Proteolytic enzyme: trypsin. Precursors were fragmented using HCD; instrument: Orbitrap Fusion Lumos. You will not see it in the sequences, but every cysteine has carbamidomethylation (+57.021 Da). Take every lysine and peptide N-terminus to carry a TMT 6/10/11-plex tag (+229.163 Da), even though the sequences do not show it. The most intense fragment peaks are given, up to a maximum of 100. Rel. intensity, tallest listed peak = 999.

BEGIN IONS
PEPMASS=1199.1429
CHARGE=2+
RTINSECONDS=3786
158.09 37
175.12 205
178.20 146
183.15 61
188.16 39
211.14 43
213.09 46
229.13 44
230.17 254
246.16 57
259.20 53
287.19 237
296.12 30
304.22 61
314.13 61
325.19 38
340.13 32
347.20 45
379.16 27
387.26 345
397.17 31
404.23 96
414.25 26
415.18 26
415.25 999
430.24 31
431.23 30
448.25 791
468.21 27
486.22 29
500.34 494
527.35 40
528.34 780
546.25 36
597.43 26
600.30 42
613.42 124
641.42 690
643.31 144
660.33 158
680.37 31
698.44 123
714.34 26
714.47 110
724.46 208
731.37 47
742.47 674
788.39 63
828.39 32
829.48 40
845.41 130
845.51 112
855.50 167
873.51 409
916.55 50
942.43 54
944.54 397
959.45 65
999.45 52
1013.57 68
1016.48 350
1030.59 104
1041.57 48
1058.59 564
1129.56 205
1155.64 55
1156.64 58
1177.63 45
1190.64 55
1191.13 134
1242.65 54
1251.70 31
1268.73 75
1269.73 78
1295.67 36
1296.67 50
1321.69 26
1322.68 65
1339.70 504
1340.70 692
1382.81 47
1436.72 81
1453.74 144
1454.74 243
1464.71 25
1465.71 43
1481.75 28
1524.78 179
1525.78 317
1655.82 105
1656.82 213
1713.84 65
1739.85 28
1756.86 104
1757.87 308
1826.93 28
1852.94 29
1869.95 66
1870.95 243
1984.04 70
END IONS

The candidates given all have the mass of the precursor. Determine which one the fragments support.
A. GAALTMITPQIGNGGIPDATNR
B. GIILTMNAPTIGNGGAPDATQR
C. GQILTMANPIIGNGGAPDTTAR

C (GQILTMANPIIGNGGAPDTTAR).

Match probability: 0.99
Fragment ions:
- y1, 175.12
- y2, 246.16
- y3, 347.20
- y4, 448.25
- y6, 660.33
- y7, 731.37
- y8, 788.39
- y9, 845.41
- y10, 959.45
- y11, 1016.48
- y12, 1129.56
- y13, 1242.65
- y14, 1339.70
- y15, 1453.74
- y16, 1524.78
- y17, 1655.82
- y18, 1756.86
- y19, 1869.95
- b1, 287.19
- b2, 415.25
- b3, 528.34
- b4, 641.42
- b5, 742.47
- b6, 873.51
- b7, 944.54
- b8, 1058.59
- b9, 1155.64
- b10, 1268.73
- y1-NH3, 158.09
- y2-NH3, 229.13
- y4-H2O, 430.24
- y4-NH3, 431.23
- y5-NH3, 546.25
- y6-NH3, 643.31
- y7-NH3, 714.34
- y9-NH3, 828.39
- y10-NH3, 942.43
- y11-NH3, 999.45
- y14-H2O, 1321.69
- y14-NH3, 1322.68
- y15-NH3, 1436.72
- y18-NH3, 1739.85
- y19-NH3, 1852.94
- b5-H2O, 724.46
- b6-H2O, 855.50
- b8-NH3, 1041.57
- b10-NH3, 1251.70
- a1, 259.20
- a2, 387.26
- a3, 500.34
- a4, 613.42
- a5, 714.47
- a6, 845.51
- a7, 916.55
- a8, 1030.59
- p-NH3²⁺, 1190.64
- int(PI-CO), 183.15
- int(PI), 211.14
- int(PD), 213.09
- int(PDT-H2O), 296.12
- int(PDT), 314.13
- int(NPI), 325.19
- int(PDTT), 415.18
- int(PDTTA), 486.22
- intact tag, 230.17
- b9 M+1, 1156.64
- p-NH3²⁺ M+1, 1191.13
- b10 M+1, 1269.73
- y14 M+1, 1340.70
- y15 M+1, 1454.74
- y16 M+1, 1525.78